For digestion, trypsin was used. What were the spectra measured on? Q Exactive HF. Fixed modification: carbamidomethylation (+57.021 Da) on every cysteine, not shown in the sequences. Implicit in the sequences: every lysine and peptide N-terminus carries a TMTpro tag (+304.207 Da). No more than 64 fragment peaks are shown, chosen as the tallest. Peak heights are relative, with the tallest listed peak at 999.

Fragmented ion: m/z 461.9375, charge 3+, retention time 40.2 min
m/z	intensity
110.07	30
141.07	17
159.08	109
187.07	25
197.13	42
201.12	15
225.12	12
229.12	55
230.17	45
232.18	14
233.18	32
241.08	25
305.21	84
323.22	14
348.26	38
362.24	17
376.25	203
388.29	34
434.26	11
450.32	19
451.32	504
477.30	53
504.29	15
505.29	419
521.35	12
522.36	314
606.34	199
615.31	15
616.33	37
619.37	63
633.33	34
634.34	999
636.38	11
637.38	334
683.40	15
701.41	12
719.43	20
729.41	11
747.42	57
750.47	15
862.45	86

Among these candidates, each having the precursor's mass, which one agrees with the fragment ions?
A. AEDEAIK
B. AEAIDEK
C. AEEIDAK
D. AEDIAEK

AEEIDAK, choice C. Matched b and y ions: 3 for A, 3 for B, 9 for C and 3 for D.

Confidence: 99%
Explained peaks:
ion	m/z
int. DA-CO	159.08
int. DA	187.07
int. ID-CO	201.12
int. ID	229.12
cleaved tag	305.21
a1	348.26
b1	376.25
y1	451.32
a2	477.30
b2	505.29
y2	522.36
a3	606.34
b3-H2O	616.33
y3-H2O	619.37
b3	634.34
y3	637.38
a4	719.43
b4-H2O	729.41
b4	747.42
y4	750.47
b5	862.45